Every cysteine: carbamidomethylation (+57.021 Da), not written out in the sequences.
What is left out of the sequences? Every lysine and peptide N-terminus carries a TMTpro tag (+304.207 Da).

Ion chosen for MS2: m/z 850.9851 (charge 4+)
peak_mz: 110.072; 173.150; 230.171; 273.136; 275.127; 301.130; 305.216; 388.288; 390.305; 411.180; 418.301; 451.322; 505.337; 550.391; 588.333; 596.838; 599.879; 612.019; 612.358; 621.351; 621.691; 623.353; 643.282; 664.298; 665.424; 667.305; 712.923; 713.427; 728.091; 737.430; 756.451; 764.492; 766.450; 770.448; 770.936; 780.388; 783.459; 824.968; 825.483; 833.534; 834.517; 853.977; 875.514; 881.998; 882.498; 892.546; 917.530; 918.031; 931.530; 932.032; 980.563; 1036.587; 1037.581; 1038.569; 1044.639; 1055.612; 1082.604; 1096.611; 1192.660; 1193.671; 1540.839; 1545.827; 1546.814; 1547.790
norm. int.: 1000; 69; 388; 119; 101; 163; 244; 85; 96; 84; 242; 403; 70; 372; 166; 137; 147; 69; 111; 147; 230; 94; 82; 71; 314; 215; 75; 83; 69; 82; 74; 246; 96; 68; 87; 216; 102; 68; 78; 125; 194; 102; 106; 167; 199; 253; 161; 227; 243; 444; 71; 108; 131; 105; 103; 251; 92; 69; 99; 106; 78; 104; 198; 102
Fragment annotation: 110.072 (immonium H) | 273.136 (internal HY-CO) | 275.127 (internal HH) | 301.130 (internal HY) | 305.216 (intact tag) | 390.305 (a_1) | 418.301 (b_1) | 451.322 (y_1) | 505.337 (b_2) | 550.391 (y_2) | 588.333 (b_11+++) | 596.838 (y_7++) | 599.879 (b_5++) | 621.351 (b_12+++) | 621.691 (b_12+++ M+1) | 665.424 (y_3) | 712.923 (b_7++) | 713.427 (b_7++ M+1) | 756.451 (b_8++) | 764.492 (y_4) | 766.450 (b_4) | 770.448 (y_10++) | 824.968 (b_9++) | 875.514 (y_5-NH3) | 881.998 (b_11++) | 882.498 (b_11++ M+1) | 892.546 (y_5) | 931.530 (b_12++) | 932.032 (b_12++ M+1) | 1036.587 (b_14++) | 1037.581 (y_6-H2O) | 1038.569 (y_6-NH3) | 1055.612 (y_6) | 1096.611 (b_15-NH3++) | 1192.660 (y_7) | 1193.671 (y_7 M+1)
Potential peptides: {"ISFNKPESHGGVPIHHYQVDVK": "high"}
Chemical formula: C137[13C]21H245N35[15N]6O41 | Monoisotopic mass: 3399.8873 Da | Error: +7.0 ppm | Bonds covered: 17 of 21 | Organism: Mus musculus | Observed mass: 3399.911 Da | Residues whose order the peaks leave open: F3-N4, P6-E7, P13-I14

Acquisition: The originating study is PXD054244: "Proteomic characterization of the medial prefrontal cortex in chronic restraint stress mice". Organism of origin: Mus musculus. Recorded for this sample: material: medial prefrontal cortex. Cleaved with trypsin. What were the spectra measured on? Orbitrap Fusion Lumos.